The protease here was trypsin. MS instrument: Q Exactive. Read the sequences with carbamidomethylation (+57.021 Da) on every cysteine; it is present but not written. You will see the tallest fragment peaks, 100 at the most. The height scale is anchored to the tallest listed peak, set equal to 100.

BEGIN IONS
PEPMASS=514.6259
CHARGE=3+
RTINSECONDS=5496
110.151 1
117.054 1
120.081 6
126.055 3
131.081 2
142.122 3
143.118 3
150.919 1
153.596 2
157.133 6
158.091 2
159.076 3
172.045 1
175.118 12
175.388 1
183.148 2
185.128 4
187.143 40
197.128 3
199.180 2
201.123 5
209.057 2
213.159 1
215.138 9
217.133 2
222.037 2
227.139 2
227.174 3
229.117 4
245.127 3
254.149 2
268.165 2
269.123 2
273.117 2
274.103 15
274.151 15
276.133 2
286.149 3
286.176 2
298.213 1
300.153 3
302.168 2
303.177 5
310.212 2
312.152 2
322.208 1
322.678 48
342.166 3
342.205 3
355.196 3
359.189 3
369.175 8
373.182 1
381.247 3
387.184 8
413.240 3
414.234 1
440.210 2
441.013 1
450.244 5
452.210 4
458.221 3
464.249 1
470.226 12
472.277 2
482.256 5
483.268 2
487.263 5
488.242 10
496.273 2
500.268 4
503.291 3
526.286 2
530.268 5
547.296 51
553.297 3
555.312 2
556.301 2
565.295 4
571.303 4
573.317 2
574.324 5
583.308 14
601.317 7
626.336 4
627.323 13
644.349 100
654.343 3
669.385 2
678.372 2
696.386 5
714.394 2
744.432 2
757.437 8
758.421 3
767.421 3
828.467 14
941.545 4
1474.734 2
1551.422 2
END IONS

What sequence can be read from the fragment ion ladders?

Precursor at m/z 514.6259 and 3+, hence neutral mass 1540.856 Da.

The y ions, taken from the C-terminus, build up from water plus a proton (19.018):
y1 175.118: +156.100 = R
y2 303.177: +128.059 = Q
y3 450.244: +147.067 = F
y4 547.296: +97.052 = P
y5 644.349: +97.053 = P
y6 757.437: +113.088 = L/I
y7 828.467: +71.030 = A
y8 941.545: +113.078 = L/I
Taking the last y ion from MH+ leaves 600.32 = an unassigned stretch

b fragments, read from the N-terminus, starting with one proton (1.007):
b2 215.138: +214.131 = a gap that fits L/I + T (order open)
b3 302.168: +87.030 = S
b ion 601.317: +299.149 = a gap that fits L/I + W (order open)
b ion 714.394: +113.077 = L/I

What the steps support is [gap 214.131]S[gap 299.149]LALPPFQR; they leave the rest open. Leu and Ile weigh the same, so both are written L.

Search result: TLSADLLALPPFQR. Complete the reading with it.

TL accounts for the 214.131 gap (calc. 214.132).
ADL accounts for the 299.149 gap (calc. 299.148).
Peptide mass: 1540.861 Da (calculated).

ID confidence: 99%
Peak identities: {"120.081": "F immonium", "131.081": "internal SA-CO", "158.091": "y1-NH3", "159.076": "internal SA", "175.118": "y1", "187.143": "a2", "197.128": "b2-H2O", "199.180": "internal LL-CO", "201.123": "internal LS", "215.138": "b2", "217.133": "internal PF-CO", "227.174": "internal LL", "229.117": "internal DL", "245.127": "internal PF", "274.103": "internal SAD", "274.151": "y4++", "276.133": "internal FQ", "286.149": "y2-NH3", "298.213": "internal LLA", "300.153": "internal ADL", "302.168": "b3", "303.177": "y2", "322.678": "y5++", "355.196": "b4-H2O", "373.182": "internal PFQ", "387.184": "internal LSAD", "413.240": "internal ADLL", "450.244": "y3", "470.226": "b5-H2O", "530.268": "y4-NH3", "547.296": "y4", "583.308": "b6-H2O", "601.317": "b6", "627.323": "y5-NH3", "644.349": "y5", "696.386": "b7-H2O", "714.394": "b7", "757.437": "y6", "767.421": "b8-H2O", "828.467": "y7", "941.545": "y8"}
Probable co-eluting peptide: AINSAVIEGLASLAGR (3+, m/z 514.63): b2 185.128, y5 503.291, y6 574.324, b7 669.385, y8 744.432